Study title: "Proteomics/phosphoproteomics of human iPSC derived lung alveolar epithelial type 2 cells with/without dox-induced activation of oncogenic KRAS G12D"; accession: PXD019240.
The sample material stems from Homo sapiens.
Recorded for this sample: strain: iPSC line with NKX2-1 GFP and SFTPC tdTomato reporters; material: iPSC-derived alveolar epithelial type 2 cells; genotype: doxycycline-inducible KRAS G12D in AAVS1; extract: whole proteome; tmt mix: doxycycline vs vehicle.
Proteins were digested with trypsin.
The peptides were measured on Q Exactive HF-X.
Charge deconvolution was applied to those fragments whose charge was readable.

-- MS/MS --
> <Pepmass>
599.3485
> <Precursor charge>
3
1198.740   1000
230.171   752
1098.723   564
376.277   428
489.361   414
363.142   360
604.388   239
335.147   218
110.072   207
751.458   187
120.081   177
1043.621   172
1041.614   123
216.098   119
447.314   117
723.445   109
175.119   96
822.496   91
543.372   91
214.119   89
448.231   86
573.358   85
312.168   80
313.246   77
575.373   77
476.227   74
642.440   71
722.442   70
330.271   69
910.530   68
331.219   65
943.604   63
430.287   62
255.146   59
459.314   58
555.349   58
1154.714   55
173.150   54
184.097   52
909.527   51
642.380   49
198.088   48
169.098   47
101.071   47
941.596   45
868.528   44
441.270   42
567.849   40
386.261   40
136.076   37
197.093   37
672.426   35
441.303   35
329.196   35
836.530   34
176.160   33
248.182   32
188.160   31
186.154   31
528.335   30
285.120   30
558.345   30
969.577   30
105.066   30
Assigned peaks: imm Q = 101.07, imm F = 120.08, b2-NH3 = 197.09, b2 = 214.12, whole tag = 230.17, y1 = 376.28, y2 = 489.36, int NTK(tmt)-H2O = 555.35, int NTK(tmt) = 573.36, y3 = 604.39, b4 = 672.43, y4 = 751.46, y5 = 822.50, y6 = 909.53
Best candidate: VNTK(tmt)SQSAFDLK(tmt) (confidence 99%)
Formula: C74[13C]8H136N18[15N]2O24; Share of listed intensity explained: 35%; Protein match: Structural maintenance of chromosomes protein 2 (SMC2, O95347); Protein positions: 309-320; Taxon: Homo sapiens; Residues the ladder does not order: V1-N2, T3-K4, S5-Q6